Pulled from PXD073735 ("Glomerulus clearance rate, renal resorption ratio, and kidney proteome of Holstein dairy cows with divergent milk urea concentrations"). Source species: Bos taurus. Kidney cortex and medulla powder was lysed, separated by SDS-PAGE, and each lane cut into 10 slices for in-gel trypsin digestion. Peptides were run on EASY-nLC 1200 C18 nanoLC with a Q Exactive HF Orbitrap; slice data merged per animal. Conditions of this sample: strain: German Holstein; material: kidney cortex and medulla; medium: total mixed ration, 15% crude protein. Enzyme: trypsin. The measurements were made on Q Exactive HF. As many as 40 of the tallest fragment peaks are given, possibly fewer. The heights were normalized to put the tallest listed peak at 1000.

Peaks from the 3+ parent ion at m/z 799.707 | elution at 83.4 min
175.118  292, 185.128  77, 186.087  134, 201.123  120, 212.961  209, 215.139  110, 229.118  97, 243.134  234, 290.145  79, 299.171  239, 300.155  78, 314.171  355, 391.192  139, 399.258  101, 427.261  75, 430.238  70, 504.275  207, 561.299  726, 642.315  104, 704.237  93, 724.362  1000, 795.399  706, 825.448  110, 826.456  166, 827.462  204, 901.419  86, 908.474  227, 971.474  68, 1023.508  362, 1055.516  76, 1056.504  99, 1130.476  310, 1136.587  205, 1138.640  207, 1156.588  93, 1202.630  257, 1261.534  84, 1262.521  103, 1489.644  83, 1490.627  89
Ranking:
1. LEAITDEENDMLDLAYGLTDR, probability 0.99
Chemical formula: C101H161N25O40S
Theoretical neutral mass: 2396.1053 Da
Explained intensity: 71%
Cleavages seen: 15 of 20
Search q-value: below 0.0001
Taxon: Bos taurus
Marked peaks: 175.118 is y1 | 185.128 is int AI | 201.123 is int LD-CO | 215.139 is a2 | 229.118 is int LD | 243.134 is b2 | 290.145 is y2 | 300.155 is int DLA | 314.171 is b3 | 391.192 is y3 | 399.258 is a4 | 427.261 is b4 | 504.275 is y4 | 561.299 is y5 | 724.362 is y6 | 795.399 is y7 | 901.419 is b8 | 908.474 is y8 | 1023.508 is y9 | 1130.476 is b10 | 1136.587 is y10 | 1261.534 is b11 | 1489.644 is b13